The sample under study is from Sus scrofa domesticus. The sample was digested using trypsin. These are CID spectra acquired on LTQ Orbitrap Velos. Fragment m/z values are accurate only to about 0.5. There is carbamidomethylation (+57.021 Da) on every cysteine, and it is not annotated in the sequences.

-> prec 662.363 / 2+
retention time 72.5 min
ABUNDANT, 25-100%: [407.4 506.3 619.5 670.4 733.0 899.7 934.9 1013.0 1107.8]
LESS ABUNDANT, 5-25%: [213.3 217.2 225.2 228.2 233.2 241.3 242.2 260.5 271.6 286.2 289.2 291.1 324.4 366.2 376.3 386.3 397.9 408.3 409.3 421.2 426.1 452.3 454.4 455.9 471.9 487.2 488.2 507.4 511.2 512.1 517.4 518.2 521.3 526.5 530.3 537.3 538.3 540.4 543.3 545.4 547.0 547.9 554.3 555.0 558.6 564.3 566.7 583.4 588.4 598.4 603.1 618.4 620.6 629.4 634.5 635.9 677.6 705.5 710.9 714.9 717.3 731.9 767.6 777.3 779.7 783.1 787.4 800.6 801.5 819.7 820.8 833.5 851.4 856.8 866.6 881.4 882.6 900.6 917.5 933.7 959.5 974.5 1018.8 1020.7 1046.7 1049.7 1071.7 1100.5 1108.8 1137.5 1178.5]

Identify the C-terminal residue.
Lysine, written K.

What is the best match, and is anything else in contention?
1. TDSSNSILVFLK, 99%

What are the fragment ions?
| m/z | ion |
|---|---|
| 407.4 | y3 |
| 619.5 | y5 |
| 506.3 | y4 |
| 1107.8 | y10 |
| 705.5 | b7 |
| 620.6 | y5 M+1 |
| 933.7 | y8 |
| 217.2 | b2 |
| 917.5 | b9 |
| 408.3 | y3 M+1 |
| 1108.8 | y10 M+1 |
| 286.2 | b3-H2O |
| 819.7 | y7 |
| 488.2 | b5-NH3 |
| 1020.7 | y9 |
| 1046.7 | b10-H2O |
| 564.3 | a6 |
| 507.4 | y4 M+1 |
| 487.2 | b5-H2O |

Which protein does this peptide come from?
KIAA0319 like (KIAA0319L, M3TYA5), residues 120 to 131.

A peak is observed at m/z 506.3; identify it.
That peak, m/z 506.3, is y4: the last 4 residues (VFLK), charge 1+.

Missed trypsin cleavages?
Missed sites: 0.